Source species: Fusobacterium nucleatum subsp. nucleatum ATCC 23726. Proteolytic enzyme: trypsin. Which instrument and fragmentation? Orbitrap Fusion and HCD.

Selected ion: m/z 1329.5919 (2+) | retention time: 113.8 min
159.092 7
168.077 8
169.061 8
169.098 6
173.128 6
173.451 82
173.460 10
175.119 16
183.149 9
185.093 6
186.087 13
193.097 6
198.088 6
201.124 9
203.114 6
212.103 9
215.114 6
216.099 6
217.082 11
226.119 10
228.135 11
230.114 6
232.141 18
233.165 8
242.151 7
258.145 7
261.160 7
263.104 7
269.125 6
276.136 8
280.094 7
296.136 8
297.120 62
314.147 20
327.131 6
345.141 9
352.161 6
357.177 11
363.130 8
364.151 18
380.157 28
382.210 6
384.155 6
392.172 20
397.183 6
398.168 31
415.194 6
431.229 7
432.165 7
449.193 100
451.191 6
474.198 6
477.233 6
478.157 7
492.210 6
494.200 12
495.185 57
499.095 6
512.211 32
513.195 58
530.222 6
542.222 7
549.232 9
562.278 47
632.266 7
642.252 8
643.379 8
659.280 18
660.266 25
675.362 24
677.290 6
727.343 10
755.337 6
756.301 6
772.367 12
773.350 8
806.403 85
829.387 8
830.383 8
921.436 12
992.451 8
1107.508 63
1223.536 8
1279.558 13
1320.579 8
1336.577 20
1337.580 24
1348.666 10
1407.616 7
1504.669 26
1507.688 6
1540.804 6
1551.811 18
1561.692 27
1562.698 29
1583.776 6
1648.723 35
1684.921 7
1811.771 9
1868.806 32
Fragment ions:
y4 449.193
y7 806.403
y9 1107.508
b3-NH3 297.120
b5-NH3 513.195
y5 562.278
y16 1648.723
b5-H2O 512.211
y18 1868.806
b4-NH3 398.168
y15+i 1562.698
y15 1561.692
y14 1504.669
b6-NH3 660.266
y12+i 1337.580
y6 675.362
b3 314.147
y3 392.172
y12 1336.577
b6-H2O 659.280
y2 232.141
int(TDF) 364.151
y1 175.119
y11 1279.558
b2 186.087
y8 921.436
b7-H2O 772.367
int(TD) 217.082
int(GPA) 226.119
y17 1811.771
int(QT-H2O) 212.103
int(QTD) 345.141
b3-H2O 296.136
b7-NH3 773.350
b2-H2O 168.077
int(FI-CO) 233.165
b8-H2O 829.387
precursor-H2O^2 1320.579
b9-H2O 992.451
b2-NH3 169.061
y4-NH3 432.165
int(FI) 261.160
imm(W) 159.092
y13 1407.616
int(DF) 263.104
int(PA) 169.098
int(TDFI) 477.233
b5 530.222
b4 415.194
int(QTDF) 492.210
b6 677.290
y2-NH3 215.114
b4-H2O 397.183
int(QT) 230.114
int(QTD-H2O) 327.131
Plausible peptides:
* QGQTDFIGYSGPAGGDWDMLIGC[Carbamidomethyl]GR | 0.99
Modifications: carbamidomethylation on C23 | Chemical formula: C114H168N32O38S2 | Monoisotopic mass: 2657.1639 Da | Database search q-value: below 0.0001 | Protein match: Glutaconate CoA-transferase subunit A (gctA, D5RC25) | Protein's organism: Fusobacterium nucleatum | Neutral mass: 2657.169 Da | Residues the ladder does not order: Q1-G2, G15-D16